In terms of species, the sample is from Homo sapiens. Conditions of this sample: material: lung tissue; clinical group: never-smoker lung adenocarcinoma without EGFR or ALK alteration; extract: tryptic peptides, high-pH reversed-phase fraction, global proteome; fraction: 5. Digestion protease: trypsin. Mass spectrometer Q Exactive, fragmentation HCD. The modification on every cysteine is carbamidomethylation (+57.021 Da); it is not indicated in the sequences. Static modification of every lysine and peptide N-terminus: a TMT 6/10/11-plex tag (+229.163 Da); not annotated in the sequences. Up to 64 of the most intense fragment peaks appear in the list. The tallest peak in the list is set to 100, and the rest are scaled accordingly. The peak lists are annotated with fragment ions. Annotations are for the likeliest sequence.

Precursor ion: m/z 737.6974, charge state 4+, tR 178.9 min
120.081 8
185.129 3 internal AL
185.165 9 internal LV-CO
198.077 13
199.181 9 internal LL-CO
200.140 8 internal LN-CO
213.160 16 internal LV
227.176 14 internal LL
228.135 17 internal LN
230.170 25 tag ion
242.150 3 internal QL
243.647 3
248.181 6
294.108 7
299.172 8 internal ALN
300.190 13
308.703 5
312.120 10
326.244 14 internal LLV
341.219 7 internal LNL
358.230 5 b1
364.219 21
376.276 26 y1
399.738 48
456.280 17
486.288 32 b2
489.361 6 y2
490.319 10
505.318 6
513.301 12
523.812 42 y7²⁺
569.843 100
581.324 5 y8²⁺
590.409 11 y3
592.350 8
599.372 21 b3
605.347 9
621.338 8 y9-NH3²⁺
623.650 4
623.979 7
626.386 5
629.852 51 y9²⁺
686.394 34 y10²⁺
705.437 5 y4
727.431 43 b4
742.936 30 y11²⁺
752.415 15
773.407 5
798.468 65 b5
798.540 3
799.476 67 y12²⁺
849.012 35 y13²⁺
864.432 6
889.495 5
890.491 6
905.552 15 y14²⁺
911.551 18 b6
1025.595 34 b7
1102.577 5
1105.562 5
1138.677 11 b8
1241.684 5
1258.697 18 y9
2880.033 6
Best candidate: QQLQALNLLVILLPDANRDTLK (near certain, 99%)
Modified residues: only the fixed ones
Elemental formula: C127[13C]8H233N33[15N]2O37
Explained intensity: 66%
Species: Homo sapiens
Neutral mass: 2946.760 Da
Order taken from the database: A16-R18